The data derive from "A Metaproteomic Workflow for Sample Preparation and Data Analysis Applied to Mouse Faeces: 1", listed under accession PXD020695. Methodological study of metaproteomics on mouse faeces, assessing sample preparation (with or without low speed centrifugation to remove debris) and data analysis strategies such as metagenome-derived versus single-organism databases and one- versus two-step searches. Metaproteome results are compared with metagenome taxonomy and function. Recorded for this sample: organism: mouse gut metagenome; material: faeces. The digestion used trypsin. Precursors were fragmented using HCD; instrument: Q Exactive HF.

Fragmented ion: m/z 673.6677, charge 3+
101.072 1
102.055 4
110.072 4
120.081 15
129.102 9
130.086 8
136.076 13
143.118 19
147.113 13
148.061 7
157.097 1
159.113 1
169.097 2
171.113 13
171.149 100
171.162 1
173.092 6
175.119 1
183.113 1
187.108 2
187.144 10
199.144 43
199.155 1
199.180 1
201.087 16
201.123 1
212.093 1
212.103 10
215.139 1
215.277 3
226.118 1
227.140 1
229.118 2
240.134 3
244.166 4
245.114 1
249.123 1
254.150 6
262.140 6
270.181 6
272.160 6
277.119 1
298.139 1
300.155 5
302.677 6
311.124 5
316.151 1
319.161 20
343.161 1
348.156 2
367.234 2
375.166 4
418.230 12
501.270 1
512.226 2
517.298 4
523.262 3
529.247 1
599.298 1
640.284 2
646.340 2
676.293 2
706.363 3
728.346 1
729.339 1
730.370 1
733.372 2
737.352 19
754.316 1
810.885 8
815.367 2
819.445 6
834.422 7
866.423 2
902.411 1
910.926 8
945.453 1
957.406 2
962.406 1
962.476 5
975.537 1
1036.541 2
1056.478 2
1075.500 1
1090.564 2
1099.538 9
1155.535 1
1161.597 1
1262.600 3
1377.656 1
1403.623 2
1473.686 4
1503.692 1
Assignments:
147.113 → y1
262.140 → y2
319.161 → y3
418.230 → y4
517.298 → y5
646.340 → y6
733.372 → y7
834.422 → y8
962.476 → y9
1099.538 → y10
1262.600 → y11
1473.686 → y13
737.352 → y13++
810.885 → y14++
910.926 → y16++
199.144 → b2
270.181 → b3
129.102 → y1-H2O
130.086 → y1-NH3
245.114 → y2-NH3
945.453 → y9-NH3
728.346 → y13-H2O++
902.411 → y16-NH3++
171.149 → a2
143.118 → int VA-CO
157.097 → int VG
171.113 → int VA
173.092 → int AE-CO
201.087 → int AE
201.123 → int EV-CO
212.103 → int PN
229.118 → int EV
249.123 → int EF-CO
277.119 → int EF
298.139 → int SEV-H2O
300.155 → int VAE
316.151 → int SEV
348.156 → int AEF
375.166 → int PNY
512.226 → int PNYH
640.284 → int PNYHQ
101.072 → immonium Q
102.055 → immonium E
110.072 → immonium H
120.081 → immonium F
136.076 → immonium Y
Potential peptides:
1) VVAEFPNYHQTSEVVGDK: 99%
Mods: none; Theoretical neutral mass: 2017.9745 Da; Mass error: +3.3 ppm; Backbone bonds with an ion: 15 of 17; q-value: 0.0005; Measured neutral mass: 2017.981 Da; Order not fixed by the main ion series: P6-N7